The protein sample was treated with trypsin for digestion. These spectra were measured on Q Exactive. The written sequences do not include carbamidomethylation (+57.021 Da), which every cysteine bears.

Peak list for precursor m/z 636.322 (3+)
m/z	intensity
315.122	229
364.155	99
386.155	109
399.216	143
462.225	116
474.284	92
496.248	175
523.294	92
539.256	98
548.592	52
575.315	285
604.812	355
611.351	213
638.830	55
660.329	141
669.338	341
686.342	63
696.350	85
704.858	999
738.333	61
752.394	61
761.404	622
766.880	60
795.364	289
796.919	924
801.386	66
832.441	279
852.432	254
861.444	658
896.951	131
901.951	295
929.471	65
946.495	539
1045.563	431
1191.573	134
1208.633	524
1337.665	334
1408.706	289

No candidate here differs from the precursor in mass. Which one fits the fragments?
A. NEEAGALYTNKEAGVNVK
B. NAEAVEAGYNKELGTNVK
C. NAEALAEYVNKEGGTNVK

C

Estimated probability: 0.99
Peak assignments:
- y(10)^2+, 523.294
- y(6), 575.315
- y(11)^2+, 604.812
- y(12)-H2O^2+, 660.329
- y(12)^2+, 669.338
- y(7)-H2O, 686.342
- y(13)-NH3^2+, 696.350
- y(13)^2+, 704.858
- y(14)-H2O^2+, 752.394
- y(14)^2+, 761.404
- y(15)^2+, 796.919
- y(8), 832.441
- y(16)-H2O^2+, 852.432
- y(16)^2+, 861.444
- y(17)^2+, 896.951
- y(9)-NH3, 929.471
- y(9), 946.495
- y(10), 1045.563
- y(11), 1208.633
- y(12), 1337.665
- y(13), 1408.706